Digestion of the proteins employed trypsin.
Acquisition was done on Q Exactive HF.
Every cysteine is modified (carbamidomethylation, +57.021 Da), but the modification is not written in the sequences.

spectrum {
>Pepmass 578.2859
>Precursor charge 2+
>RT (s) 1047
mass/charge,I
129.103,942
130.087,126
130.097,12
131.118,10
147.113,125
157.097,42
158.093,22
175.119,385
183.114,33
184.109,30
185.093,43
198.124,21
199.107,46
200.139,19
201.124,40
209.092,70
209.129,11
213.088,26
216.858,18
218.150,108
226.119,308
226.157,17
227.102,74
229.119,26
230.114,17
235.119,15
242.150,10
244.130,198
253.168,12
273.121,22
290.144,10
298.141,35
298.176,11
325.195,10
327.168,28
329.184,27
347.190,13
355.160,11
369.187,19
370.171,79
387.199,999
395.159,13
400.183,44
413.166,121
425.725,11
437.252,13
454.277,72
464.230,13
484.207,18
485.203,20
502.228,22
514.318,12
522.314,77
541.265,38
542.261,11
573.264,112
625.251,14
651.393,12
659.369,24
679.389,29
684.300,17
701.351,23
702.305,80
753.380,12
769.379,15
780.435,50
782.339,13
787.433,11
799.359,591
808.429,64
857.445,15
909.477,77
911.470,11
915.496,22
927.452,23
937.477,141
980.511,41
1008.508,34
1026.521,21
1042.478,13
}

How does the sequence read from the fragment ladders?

Precursor record: m/z 578.2859 | charge 2+ | neutral mass 1154.557 Da.

y series | from C-terminus | start H2O + H+ (19.018):
y1 175.119: +156.101 = R
y2 290.144: +115.025 = D
y3 387.199: +97.055 = P
y4 502.228: +115.029 = D
y5 573.264: +71.036 = A
y6 702.305: +129.041 = E
y7 799.359: +97.054 = P
y8 927.452: +128.093 = K
y9 1042.478: +115.026 = D
How far from the last y ion to MH+? 113.09 = L/I

b-ion series, N-terminus onward, starting at 1.007 (a proton):
b2 229.119: +228.112 = a gap that could be D + L/I, or E + V, or M + P
b(n) 769.379: +540.260 = a stretch that the mass alone does not identify
End of the b ladder to MH+ - H2O: 368.17 = a stretch that the mass alone does not identify

Peptide match IDKPEADPDR; calc. mass 1154.557 Da. The steps do not tell L from I, so the letters chosen there are not shown by the ladders.

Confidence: 99%
Assigned peaks: 175.12 is y1; 290.14 is y2; 387.20 is y3; 502.23 is y4; 573.26 is y5; 702.31 is y6; 799.36 is y7; 400.18 is y7++; 927.45 is y8; 464.23 is y8++; 1042.48 is y9; 229.12 is b2; 769.38 is b7; 158.09 is y1-NH3; 273.12 is y2-NH3; 369.19 is y3-H2O; 370.17 is y3-NH3; 485.20 is y4-NH3; 684.30 is y6-H2O; 782.34 is y7-NH3; 201.12 is a2; 185.09 is int(DP-CO); 199.11 is int(PE-CO); 209.09 is int(PE-H2O); 213.09 is int(DP); 226.16 is int(KP); 227.10 is int(PE); 244.13 is int(DK); 298.14 is int(PEA); 413.17 is int(PEAD); 625.25 is int(PEADPD)